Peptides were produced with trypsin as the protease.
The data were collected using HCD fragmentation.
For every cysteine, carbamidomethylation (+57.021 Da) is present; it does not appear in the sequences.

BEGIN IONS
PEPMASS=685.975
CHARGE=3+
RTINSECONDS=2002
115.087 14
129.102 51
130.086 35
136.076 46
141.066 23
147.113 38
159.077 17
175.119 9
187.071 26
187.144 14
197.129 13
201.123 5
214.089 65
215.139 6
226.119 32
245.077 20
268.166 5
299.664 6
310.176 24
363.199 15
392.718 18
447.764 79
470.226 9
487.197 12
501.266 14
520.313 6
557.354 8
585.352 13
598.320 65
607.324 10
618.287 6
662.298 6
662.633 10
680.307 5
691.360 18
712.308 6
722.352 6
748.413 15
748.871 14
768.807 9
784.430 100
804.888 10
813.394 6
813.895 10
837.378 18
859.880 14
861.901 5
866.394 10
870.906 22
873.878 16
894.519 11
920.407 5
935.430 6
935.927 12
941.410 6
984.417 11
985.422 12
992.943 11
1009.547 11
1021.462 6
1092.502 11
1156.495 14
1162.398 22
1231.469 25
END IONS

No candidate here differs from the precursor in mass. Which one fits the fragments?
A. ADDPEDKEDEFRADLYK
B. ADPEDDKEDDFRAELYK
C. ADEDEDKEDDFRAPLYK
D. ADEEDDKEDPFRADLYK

C, namely ADEDEDKEDDFRAPLYK.

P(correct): 0.99
Peak labels:
- y(1)-H2O, 129.102
- y(1)-NH3, 130.086
- immonium Y, 136.076
- y(1), 147.113
- a(2), 159.077
- b(2), 187.071
- y(2), 310.176
- y(7)++, 447.764
- y(4), 520.313
- y(16)+++, 662.298
- y(16)+++ isotope, 662.633
- precursor-NH3+++, 680.307
- y(11)++, 691.360
- y(12)++, 748.871
- b(13)++, 768.807
- y(13)-NH3++, 804.888
- y(13)++, 813.394
- y(13)++ isotope, 813.895
- y(14)-H2O++, 861.901
- y(14)++, 870.906
- b(15)++, 873.878
- y(7), 894.519
- y(15)++, 935.430
- y(15)++ isotope, 935.927
- y(16)++, 992.943
- y(8), 1009.547
- b(10), 1162.398
Looks chimeric with: ITATM[+15.9949]DDMLSTR, charge 2, m/z 685.82; its peaks: y(1) 175.119, b(2) 215.139, y(3) 363.199, y(5) 607.324, y(6) 722.352, y(7) 837.378, y(8) 984.417, y(10) 1156.495